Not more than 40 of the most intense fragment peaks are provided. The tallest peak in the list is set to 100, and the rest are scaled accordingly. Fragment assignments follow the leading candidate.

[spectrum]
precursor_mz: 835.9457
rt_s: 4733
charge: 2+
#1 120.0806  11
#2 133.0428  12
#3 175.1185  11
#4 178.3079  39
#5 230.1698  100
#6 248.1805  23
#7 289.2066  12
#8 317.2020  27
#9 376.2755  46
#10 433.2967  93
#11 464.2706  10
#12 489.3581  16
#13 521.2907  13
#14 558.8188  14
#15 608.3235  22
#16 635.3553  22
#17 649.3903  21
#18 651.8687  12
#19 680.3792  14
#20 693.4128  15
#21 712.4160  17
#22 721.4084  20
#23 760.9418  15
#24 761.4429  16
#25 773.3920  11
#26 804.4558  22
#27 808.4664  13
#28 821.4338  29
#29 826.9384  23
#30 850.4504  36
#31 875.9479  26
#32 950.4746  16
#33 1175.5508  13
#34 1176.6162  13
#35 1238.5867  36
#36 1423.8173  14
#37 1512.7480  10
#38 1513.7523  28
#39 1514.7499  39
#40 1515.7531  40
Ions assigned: y1 +K(+229.16) at 376.28 | y2 +G at 433.30 | y4 +SD at 635.36 | y5 +W at 821.43 | y6 +E at 950.47 | b1 +(+229.16)-S at 317.20 | b2 +F at 464.27 | b3 +G at 521.29 | b4 +S at 608.32 | b5 +I at 721.41 | b6 +E at 850.45 | b9 +WSD at 1238.59 | a1 at 289.21 | a5 at 693.41 | precursor-H2O++ at 826.94 | Imm-F at 120.08 | cleaved tag at 230.17
Assignment: (+229.16)-SFGSIEWSDGK(+229.16)
Posterior probability: 0.99
Modifications: a TMT 6/10/11-plex tag on the N-terminus and a TMT 6/10/11-plex tag on K11
Mass error: +3.1 ppm
Backbone bonds with an ion: 9 of 10
Termini: one end was not made by the enzyme
Stretches of unproven order: S8-D9

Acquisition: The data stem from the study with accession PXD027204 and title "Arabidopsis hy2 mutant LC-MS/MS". The biological source of the sample is Arabidopsis thaliana. Proteolysis was carried out with trypsin. Instrument used: Orbitrap Fusion Lumos. Fragmentation used: HCD.